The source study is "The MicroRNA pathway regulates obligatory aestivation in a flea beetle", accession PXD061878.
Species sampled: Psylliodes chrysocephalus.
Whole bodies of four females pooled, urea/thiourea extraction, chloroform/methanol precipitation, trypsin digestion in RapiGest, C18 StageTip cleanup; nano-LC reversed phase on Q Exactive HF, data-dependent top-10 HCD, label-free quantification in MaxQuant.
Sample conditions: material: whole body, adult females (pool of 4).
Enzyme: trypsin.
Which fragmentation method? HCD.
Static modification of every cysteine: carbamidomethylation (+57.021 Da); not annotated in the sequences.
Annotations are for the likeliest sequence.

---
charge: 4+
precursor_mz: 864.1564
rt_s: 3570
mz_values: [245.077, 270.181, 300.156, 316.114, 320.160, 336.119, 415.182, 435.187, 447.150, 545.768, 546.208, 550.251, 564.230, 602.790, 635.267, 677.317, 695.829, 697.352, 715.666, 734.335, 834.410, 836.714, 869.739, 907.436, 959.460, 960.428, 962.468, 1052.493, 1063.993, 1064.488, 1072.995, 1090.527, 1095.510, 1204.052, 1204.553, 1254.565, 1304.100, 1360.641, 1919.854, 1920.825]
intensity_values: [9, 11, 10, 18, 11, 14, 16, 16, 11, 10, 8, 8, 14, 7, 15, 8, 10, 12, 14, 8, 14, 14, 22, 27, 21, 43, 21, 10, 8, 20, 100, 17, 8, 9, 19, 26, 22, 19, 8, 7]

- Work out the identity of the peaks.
  1072.995 = y20(2+); 960.428 = y18(2+); 907.436 = y25(3+); 1254.565 = y23(2+); 1304.100 = y24(2+); 869.739 = y24(3+); 959.460 = y27(3+); 962.468 = y9; 1064.488 = y20-17(2+); 1204.553 = y22(2+) isotope; 1360.641 = y25(2+); 316.114 = int AED; 1090.527 = y11; 435.187 = int DYGV; 415.182 = b4; 635.267 = b6; 715.666 = y20(3+); 834.410 = y7; 336.119 = int DYG; 836.714 = y23(3+); 697.352 = y6; 320.160 = int YGV; 270.181 = int GVI; 300.156 = b3; 545.768 = y11(2+); 695.829 = y13(2+); 1204.052 = y22(2+); 245.077 = int ED; 734.335 = b7; 1063.993 = y20-18(2+); 602.790 = y12(2+)

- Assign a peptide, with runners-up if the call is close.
  * VAEDYGVIVTFDPKPMEGDWNGAGAHTNFSTK (prob. 99%)

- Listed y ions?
  y6, y7, y9, y11, y12, y13, y18, y20, y22, y23, y24, y25 and y27.

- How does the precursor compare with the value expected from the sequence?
  Against the calculated m/z of 864.1569, the error is -0.5 ppm.